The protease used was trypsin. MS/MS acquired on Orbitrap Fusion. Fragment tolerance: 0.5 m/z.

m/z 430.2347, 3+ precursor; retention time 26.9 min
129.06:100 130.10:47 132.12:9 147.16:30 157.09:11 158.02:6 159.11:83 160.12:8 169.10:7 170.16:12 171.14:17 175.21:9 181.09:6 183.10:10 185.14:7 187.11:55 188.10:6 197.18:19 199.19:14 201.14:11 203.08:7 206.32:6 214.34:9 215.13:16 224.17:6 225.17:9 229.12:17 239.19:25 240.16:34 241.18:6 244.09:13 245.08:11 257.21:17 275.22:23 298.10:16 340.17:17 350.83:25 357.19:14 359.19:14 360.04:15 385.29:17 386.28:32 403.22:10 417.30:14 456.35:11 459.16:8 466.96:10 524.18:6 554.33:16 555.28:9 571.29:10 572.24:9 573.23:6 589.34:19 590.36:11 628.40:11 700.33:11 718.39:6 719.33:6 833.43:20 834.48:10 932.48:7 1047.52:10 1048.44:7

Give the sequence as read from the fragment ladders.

The precursor at m/z 430.2347, charge 3+, has a neutral mass of 1287.682 Da.

y ions, from the C-terminus, starting at water plus a proton (19.018):
y1 147.16: +128.14 = K/Q
y2 275.22: +128.06 = K/Q
y3 403.22: +128.00 = K/Q
y4 589.34: +186.12 = W
y5 718.39: +129.05 = E
y6 833.43: +115.04 = D
y7 932.48: +99.05 = V
y8 1047.52: +115.04 = D
Between the last y ion and the whole peptide (MH+): 241.17 = a gap, perhaps K/Q + L/I

From the N-terminus, the b series, with one proton (1.007) as its origin:
b(n) 357.19: +356.18 = residues not identified by this step
b(n) 456.35: +99.16 = V
b(n) 571.29: +114.94 = D
b(n) 700.33: +129.04 = E

Result: [gap 241.17]DVDEW(K/Q)(K/Q)(K/Q), incomplete where a mass is shown.

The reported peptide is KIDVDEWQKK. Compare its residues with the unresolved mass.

Gap 241.17 -> KI (241.179)
The whole peptide comes to 1287.682 Da, against 1287.682 measured.

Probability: 0.99
Peak identities: y1-H2O = 129.06 | y1 = 147.16 | imm W = 159.11 | b2-H2O = 224.17 | b2-NH3 = 225.17 | y5(3+) = 240.16 | y2-H2O = 257.21 | y2 = 275.22 | b3-NH3 = 340.17 | b6(2+) or y5-H2O(2+) = 350.83 | b3 = 357.19 | y5(2+) = 360.04 | y3-H2O = 385.29 | y3-NH3 = 386.28 | y3 = 403.22 | y6(2+) = 417.30 | b4 = 456.35 | y7(2+) = 466.96 | y8(2+) = 524.18 | b5-NH3 = 554.33 | b5 = 571.29 | y4 = 589.34 | b6 = 700.33 | y5 = 718.39 | y6 = 833.43 | y6 13C = 834.48 | y7 = 932.48 | y8 = 1047.52 | y8 13C = 1048.44